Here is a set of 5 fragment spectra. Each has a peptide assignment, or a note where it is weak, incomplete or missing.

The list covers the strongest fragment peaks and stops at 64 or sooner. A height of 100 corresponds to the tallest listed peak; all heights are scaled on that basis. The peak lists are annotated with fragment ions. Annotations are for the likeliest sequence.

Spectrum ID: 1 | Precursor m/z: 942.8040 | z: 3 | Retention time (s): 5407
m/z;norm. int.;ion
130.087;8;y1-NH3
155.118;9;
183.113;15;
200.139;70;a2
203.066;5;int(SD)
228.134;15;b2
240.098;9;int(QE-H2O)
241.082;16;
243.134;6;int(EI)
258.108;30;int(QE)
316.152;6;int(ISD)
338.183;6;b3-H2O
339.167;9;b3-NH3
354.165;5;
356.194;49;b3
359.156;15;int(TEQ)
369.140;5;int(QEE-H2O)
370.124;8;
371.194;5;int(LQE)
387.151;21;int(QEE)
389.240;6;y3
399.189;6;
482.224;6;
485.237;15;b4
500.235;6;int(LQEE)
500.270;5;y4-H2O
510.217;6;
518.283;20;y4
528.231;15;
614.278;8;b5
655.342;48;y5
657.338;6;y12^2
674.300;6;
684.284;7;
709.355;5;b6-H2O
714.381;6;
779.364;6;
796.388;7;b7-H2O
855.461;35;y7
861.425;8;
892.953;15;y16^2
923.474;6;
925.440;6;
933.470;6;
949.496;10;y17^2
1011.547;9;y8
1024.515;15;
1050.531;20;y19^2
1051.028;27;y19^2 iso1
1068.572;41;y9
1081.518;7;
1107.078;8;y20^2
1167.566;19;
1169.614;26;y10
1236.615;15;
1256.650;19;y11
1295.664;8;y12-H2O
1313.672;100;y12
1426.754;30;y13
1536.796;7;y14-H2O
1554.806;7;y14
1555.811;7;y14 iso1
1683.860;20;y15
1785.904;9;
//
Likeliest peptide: NLQEEISDLTEQLGSTGK[Formyl]SIHELEK
Certainty: 90%
Cleavages seen: 19 of 24

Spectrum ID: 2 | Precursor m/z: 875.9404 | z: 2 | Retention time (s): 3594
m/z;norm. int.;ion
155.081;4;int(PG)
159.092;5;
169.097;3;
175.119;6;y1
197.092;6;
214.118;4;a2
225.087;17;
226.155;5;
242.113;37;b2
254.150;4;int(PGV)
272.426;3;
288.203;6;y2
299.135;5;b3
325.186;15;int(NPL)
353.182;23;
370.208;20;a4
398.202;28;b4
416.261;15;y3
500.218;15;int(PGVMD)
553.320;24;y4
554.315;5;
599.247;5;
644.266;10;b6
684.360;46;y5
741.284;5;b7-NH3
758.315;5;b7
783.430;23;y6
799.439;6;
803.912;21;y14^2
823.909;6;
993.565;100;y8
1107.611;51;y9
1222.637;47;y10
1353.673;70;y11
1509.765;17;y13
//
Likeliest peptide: [Carbamidomethyl]-SPGVMDNPLVMHQLR
Certainty: 55%

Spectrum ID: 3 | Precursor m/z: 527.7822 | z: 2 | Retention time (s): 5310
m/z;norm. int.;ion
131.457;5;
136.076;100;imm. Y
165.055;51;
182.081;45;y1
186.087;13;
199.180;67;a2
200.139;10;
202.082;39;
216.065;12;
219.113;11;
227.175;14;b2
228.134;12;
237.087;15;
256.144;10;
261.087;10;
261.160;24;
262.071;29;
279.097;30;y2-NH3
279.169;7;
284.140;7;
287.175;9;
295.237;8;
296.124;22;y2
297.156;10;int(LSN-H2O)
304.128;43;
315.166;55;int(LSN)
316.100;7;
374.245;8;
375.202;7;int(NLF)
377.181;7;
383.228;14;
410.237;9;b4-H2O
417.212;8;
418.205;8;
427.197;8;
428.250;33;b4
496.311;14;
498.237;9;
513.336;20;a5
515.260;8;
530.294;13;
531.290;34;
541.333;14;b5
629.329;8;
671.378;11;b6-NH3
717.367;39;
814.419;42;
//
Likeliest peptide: LLSNLFANY
Certainty: 99%
Cleavages seen: 5 of 8

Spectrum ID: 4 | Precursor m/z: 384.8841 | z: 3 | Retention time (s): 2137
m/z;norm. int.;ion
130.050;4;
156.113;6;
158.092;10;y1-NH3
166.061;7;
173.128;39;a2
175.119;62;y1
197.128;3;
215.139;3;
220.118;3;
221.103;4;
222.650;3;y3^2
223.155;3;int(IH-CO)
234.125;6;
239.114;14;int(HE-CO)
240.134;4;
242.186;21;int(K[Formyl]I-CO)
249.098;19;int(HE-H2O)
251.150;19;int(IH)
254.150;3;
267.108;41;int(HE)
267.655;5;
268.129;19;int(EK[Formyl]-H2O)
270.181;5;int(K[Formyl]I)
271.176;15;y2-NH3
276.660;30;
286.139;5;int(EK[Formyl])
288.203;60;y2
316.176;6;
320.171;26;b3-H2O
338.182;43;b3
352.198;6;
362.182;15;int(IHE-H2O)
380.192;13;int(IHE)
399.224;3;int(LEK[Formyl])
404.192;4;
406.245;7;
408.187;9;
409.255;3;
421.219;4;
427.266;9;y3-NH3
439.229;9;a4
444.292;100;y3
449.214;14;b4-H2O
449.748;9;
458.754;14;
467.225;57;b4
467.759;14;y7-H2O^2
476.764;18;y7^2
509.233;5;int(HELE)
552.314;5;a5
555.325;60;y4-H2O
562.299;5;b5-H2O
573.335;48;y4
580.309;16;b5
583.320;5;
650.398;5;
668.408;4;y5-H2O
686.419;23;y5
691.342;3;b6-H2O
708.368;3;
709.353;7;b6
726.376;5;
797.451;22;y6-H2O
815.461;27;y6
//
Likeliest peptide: SIHELEK[Formyl]IR
Certainty: 90%
Cleavages seen: 7 of 8

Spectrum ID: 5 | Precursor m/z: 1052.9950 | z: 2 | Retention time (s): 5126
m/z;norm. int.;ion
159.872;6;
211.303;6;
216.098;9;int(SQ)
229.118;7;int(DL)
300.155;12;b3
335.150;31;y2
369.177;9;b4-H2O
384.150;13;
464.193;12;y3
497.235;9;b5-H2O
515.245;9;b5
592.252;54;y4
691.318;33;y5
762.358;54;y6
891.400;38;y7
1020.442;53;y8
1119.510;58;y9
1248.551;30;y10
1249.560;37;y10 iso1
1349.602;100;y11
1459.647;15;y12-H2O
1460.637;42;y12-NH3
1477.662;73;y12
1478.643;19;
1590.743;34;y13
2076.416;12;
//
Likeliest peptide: ADLSQLQTEVEEAVQEC[Carbamidomethyl]R
Certainty: 99%
Cleavages seen: 13 of 17

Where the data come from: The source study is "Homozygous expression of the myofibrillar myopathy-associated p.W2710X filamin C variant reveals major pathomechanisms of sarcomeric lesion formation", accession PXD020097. The sample was sourced from Mus musculus. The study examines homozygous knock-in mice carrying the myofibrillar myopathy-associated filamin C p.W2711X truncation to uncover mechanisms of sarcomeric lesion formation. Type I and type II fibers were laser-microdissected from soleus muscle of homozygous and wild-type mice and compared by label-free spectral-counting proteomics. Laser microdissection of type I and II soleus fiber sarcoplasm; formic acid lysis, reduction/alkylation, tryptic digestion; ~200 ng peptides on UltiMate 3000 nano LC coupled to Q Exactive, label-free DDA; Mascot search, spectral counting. Protein digestion was performed with trypsin. The spectra were recorded on Q Exactive.